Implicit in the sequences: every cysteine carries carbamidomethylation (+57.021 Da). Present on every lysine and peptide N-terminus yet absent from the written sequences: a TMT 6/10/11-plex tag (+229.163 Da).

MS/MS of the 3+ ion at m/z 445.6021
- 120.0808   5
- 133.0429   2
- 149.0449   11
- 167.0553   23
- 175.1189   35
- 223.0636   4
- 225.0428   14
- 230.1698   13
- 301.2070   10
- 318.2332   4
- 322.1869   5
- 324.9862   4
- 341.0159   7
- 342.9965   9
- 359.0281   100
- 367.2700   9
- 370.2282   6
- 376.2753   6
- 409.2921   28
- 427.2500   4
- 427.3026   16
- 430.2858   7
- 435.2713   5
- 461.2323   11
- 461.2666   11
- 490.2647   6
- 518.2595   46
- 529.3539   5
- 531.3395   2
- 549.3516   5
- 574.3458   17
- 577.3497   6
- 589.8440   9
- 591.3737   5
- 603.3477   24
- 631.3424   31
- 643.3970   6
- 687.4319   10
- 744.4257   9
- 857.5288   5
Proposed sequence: ACGLIIFRR
Probability correct: 0.99
Close rivals: n/a
Modified residues: only the fixed ones | Precursor mass error: -0.8 ppm | Intensity explained: 44% | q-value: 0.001 | From protein: Bis(5'-nucleosyl)-tetraphosphatase [asymmetrical] (NUDT2, P50583) | Position in protein: 5-13 | Organism: Homo sapiens | Neutral mass: 1333.784 Da | Residues whose order the peaks leave open: I6-R8
Labelled peaks: 175.1189 y1 | 591.3737 y4 | 301.2070 b1 | 461.2323 b2 | 518.2595 b3 | 631.3424 b4 | 744.4257 b5 | 461.2666 y3-NH3 | 574.3458 y4-NH3 | 687.4319 y5-NH3 | 857.5288 y7-NH3 | 490.2647 a3 | 603.3477 a4 | 120.0808 immonium F | 133.0429 immonium C(cam) | 230.1698 tag ion

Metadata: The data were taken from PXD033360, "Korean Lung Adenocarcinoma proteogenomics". The sample was sourced from Homo sapiens. The sample: material: lung tissue; clinical group: never-smoker lung adenocarcinoma without EGFR or ALK alteration; extract: tryptic peptides, high-pH reversed-phase fraction, global proteome; fraction: 23. Digested with trypsin. Instrument = Q Exactive; fragmentation = HCD.